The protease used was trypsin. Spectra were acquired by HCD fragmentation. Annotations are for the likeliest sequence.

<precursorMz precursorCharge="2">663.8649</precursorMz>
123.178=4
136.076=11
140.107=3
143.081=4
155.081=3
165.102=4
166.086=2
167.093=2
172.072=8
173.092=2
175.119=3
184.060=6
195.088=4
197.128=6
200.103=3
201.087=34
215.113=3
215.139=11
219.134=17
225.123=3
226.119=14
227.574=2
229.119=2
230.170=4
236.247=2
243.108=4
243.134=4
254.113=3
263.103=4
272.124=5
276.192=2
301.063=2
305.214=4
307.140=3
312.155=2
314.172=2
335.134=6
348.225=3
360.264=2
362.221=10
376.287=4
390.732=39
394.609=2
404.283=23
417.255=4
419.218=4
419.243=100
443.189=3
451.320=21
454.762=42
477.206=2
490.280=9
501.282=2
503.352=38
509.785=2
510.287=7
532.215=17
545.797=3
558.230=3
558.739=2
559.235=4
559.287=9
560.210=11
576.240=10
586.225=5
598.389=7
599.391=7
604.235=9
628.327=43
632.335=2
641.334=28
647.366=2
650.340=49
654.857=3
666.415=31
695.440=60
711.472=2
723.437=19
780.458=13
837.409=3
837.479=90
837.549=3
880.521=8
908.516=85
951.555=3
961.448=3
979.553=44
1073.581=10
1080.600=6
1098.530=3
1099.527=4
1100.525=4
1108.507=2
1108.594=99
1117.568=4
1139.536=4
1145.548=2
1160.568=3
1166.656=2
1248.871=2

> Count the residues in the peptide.
A total of 11 residues.

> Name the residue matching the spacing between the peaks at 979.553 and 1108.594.
The gap amounts to 129.041; the matching residue is glutamate (E) at residue mass 129.043.

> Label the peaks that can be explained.
219.13: y2
419.22: y4
404.28: b1
503.35: b2
666.42: b3
723.44: b4
780.46: b5
837.48: b6
908.52: b7
979.55: b8
1108.59: b9
376.29: a1
695.44: a4
880.52: a7
951.56: a8
1080.60: a9
654.86: p-H2O^2+
172.07: int. GGG
200.10: int. GAA
243.11: int. GGGA
254.11: int. AAE-H2O
272.12: int. AAE
314.17: int. AEI
335.13: int. YGGG
136.08: imm. Y
305.21: tag ion

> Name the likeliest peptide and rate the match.
1. [TMTpro]-VVYGGGAAEIS, near certain

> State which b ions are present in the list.
b1, b2, b3, b4, b5, b6, b7, b8 and b9.